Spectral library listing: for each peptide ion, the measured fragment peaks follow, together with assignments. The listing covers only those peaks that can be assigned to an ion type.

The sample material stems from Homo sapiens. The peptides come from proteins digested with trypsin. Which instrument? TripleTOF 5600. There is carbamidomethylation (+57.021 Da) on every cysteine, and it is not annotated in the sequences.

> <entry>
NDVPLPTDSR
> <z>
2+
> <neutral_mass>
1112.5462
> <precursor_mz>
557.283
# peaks
175.120|44 = y1, 202.082|99 = a2, 212.066|26 = b2-H2O,
230.079|382 = b2, 262.152|146 = y2, 314.138|37 = internal PTD,
329.146|232 = b3, 426.196|22 = b4, 478.230|33 = y4,
575.282|277 = y5, 688.367|37 = y6, 768.391|55 = y7-NH3,
785.419|999 = y7
Conf.: confident

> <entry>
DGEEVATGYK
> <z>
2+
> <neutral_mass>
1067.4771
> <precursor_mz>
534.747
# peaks
84.083|156 = K-NH3 immonium, 102.057|133 = E immonium, 130.089|100 = y1-NH3,
145.060|150 = a2, 147.115|134 = y1, 241.084|133 = internal EE-H2O,
259.097|116 = internal EE, 274.108|234 = a3, 284.089|150 = b3-H2O,
302.104|472 = b3, 310.183|156 = y2, 367.200|530 = y3,
431.147|203 = b4, 439.720|109 = y8-H2O++, 468.237|355 = y4,
521.278|154 = y5-H2O, 525.753|100 = precursor-H2O++, 530.208|121 = b5,
539.281|879 = y5, 638.357|745 = y6, 749.396|200 = y7-H2O,
767.397|999 = y7, 878.431|155 = y8-H2O, 896.458|200 = y8
Conf.: confident

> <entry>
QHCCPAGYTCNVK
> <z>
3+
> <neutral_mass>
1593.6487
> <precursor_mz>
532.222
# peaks
101.071|185 = a1, 249.100|387 = b2-NH3, 426.150|247 = b3,
505.248|387 = y9++, 520.257|432 = y4, 568.161|202 = b4-H2O,
569.150|387 = b4-NH3, 586.183|500 = b4, 754.266|163 = b6,
766.350|203 = y6-H2O, 811.295|308 = b7, 823.375|370 = y7-H2O,
841.380|999 = y7, 912.437|202 = y8, 974.343|140 = b8,
1009.471|185 = y9
Conf.: confident